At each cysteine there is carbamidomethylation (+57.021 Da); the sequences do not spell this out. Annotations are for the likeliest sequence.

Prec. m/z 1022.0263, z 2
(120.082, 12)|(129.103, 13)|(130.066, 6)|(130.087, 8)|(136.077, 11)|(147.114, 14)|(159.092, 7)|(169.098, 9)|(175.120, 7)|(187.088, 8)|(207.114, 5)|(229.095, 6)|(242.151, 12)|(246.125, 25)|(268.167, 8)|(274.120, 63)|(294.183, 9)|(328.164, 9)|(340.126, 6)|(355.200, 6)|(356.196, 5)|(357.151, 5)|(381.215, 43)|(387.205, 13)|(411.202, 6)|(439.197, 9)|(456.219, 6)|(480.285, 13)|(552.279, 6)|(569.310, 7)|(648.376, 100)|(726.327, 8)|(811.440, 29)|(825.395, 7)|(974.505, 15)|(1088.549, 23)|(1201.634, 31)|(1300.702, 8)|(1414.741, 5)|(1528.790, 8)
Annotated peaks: {"y1": 147.114, "y2": 294.183, "y3": 381.215, "y4": 480.285, "y6": 648.376, "y7": 811.440, "y8": 974.505, "y9": 1088.549, "y10": 1201.634, "y11": 1300.702, "y12": 1414.741, "y13": 1528.790, "b2": 274.120, "b3": 387.205, "y1-H2O": 129.103, "y1-NH3": 130.087, "b6-NH3": 726.327, "b7-NH3": 825.395, "a2": 246.125, "internal PA": 169.098, "internal NN": 229.095, "internal LQ": 242.151, "internal PAV": 268.167, "internal NNV": 328.164, "internal PAVS": 355.200, "internal LQN": 356.196, "internal QNN": 357.151, "immonium F": 120.082, "immonium Y": 136.077, "immonium W": 159.092}
Putative peptide: SWLQNNVLNYYPAVSFK, 99%
Monoisotopic mass: 2042.0262 Da
Matched intensity: 89%
Cleavages seen: 14 of 16
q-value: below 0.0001
Measured neutral mass: 2042.038 Da
Residues whose order the peaks leave open: S1-W2, P12-A13

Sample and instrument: The origin of the sample is Arabidopsis thaliana. Sample details: strain: Col-0; genotype: wild type; material: seedlings (cotyledons); treatment: none (no lincomycin); time: 6 days after sowing; extract: soluble protein fraction. The digestion used trypsin. The instrument used was Q Exactive.